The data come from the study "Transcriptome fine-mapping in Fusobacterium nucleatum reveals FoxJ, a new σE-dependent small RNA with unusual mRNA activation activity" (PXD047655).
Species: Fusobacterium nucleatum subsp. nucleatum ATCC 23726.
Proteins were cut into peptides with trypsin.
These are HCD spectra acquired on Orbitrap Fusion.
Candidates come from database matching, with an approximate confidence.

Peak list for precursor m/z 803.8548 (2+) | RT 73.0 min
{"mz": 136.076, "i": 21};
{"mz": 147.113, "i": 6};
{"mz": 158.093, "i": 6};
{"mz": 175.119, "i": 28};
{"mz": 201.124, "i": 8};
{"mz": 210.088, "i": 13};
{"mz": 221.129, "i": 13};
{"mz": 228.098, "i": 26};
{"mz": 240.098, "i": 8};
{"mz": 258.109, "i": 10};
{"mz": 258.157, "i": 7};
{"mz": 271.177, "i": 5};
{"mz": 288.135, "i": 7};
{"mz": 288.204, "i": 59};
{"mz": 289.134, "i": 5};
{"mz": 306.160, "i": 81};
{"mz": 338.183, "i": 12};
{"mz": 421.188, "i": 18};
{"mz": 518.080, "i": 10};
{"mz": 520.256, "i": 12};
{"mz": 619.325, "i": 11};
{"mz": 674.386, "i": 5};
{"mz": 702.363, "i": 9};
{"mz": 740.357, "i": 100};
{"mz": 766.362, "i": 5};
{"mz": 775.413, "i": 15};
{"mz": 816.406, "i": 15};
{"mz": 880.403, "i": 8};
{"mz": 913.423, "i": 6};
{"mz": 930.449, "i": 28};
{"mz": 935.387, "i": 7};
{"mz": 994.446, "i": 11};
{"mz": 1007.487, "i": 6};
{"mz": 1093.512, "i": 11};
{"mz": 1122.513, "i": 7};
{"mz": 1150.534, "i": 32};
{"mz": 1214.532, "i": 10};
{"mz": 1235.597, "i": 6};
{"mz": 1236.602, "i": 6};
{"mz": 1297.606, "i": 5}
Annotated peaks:
175.119 → y1 +R
306.160 → y2 +M
421.188 → y3 +D
520.256 → y4 +V
619.325 → y5 +V
766.362 → y6 +M(ox)
880.403 → y7 +N
994.446 → y8 +N
1214.532 → y10 +GY
158.093 → y1-NH3
289.134 → y2-NH3
702.363 → y6-CH4SO
816.406 → y7-CH4SO
930.449 → y8-CH4SO
1093.512 → y9-CH4SO
1150.534 → y10-CH4SO
1297.606 → y11-CH4SO
228.098 → b3-H2O
136.076 → Y immonium
Suggested sequence: GSTFGYNNM(ox)VVDMR [high, 99%]
PTMs: oxidation on M9
Formula: C67H103N19O23S2
Calculated mass: 1605.6916 Da
Bond coverage: 9 of 13
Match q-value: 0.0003
Species: Fusobacterium nucleatum
Neutral mass: 1605.695 Da
Another precursor seems to contribute: EQILDSMDLEREK, 2+, precursor 803.39. Ions: y1 147.113, b2 258.109, y5 674.386, y8 1007.487, y9 1122.513, y10 1235.597